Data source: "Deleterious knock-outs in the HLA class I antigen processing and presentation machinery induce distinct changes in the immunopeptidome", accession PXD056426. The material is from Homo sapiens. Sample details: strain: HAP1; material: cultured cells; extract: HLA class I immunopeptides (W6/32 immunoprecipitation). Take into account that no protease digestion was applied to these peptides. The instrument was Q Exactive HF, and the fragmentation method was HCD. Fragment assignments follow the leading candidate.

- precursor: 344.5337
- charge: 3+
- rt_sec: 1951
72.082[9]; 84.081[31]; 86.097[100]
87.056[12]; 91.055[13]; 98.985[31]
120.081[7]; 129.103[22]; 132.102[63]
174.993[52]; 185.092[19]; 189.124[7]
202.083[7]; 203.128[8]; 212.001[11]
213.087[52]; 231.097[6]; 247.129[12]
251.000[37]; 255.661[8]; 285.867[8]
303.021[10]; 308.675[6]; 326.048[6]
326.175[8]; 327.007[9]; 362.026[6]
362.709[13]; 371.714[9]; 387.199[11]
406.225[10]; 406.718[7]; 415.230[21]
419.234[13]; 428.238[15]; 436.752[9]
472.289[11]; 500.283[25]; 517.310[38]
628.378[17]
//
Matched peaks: 132.102 -> y1 +L | 387.199 -> b3 +RET | 500.283 -> b4 +L | 628.378 -> b5 +K | 371.714 -> b6^2+ +N | 415.230 -> b7^2+ +S | 362.709 -> b6-18^2+ | 406.225 -> b7-18^2+ | 406.718 -> b7-17^2+ | 472.289 -> a4 | 84.081 -> imm. K-17 | 86.097 -> imm. L/I | 87.056 -> imm. N
Candidates, best first:
#1 RETLKNSAL - 99%
Precursor mass error: +2.1 ppm
Backbone bonds with an ion: 6 of 8
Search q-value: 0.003
Protein match: Glutamine--tRNA ligase (QARS1, P47897)
Location: 21-29
Measured neutral mass: 1030.579 Da
Residues whose order the peaks leave open: R1-T3